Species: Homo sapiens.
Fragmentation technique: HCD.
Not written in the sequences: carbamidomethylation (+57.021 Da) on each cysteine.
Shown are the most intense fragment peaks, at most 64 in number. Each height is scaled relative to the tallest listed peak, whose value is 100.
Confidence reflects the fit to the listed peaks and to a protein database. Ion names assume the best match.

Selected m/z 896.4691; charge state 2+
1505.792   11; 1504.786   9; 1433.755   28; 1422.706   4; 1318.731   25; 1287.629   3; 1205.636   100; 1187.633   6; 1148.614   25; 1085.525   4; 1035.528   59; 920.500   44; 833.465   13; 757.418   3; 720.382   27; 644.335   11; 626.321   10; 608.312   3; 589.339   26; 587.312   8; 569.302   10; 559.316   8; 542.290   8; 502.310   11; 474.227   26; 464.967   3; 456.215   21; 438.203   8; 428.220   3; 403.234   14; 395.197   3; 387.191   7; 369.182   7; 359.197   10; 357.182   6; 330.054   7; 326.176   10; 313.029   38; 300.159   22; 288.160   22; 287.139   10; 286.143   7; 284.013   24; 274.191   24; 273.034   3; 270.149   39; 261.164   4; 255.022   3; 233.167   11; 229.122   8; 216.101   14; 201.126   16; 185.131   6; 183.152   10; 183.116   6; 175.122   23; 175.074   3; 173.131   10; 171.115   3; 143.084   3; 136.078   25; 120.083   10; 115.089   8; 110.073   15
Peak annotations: {"y11": 1205.636, "y9": 1035.528, "y8": 920.500, "b3-18": 270.149, "y13": 1433.755, "y6": 720.382, "b5": 474.227, "y5": 589.339, "y12": 1318.731, "y10": 1148.614, "y2": 274.191, "y1": 175.122, "LAD internal": 300.159, "b3": 288.160, "b5-18": 456.215, "SL internal": 201.126, "y3": 403.234, "y7": 833.465, "y4": 502.310, "b7": 644.335, "y14 iso1": 1505.792, "b4": 359.197, "SL-28 internal": 173.131, "b6-18": 569.302, "b7-18": 626.321, "y14": 1504.786, "a6": 559.316, "DL internal": 229.122, "b6": 587.312, "SLAD internal": 387.191, "DLG internal": 286.143, "y11-18": 1187.633, "SL-18 internal": 183.116, "LA internal": 185.131, "ADLG internal": 357.182, "LG internal": 171.115, "b8": 757.418, "b2": 175.074}
Possible identities: {"SSLADLGLDSLMSVEVR": "99%"}
Formula: C75H130N20O28S
Monoisotopic mass: 1790.9084 Da
Intensity explained: 75%
Species: Homo sapiens
Residues whose order the peaks leave open: none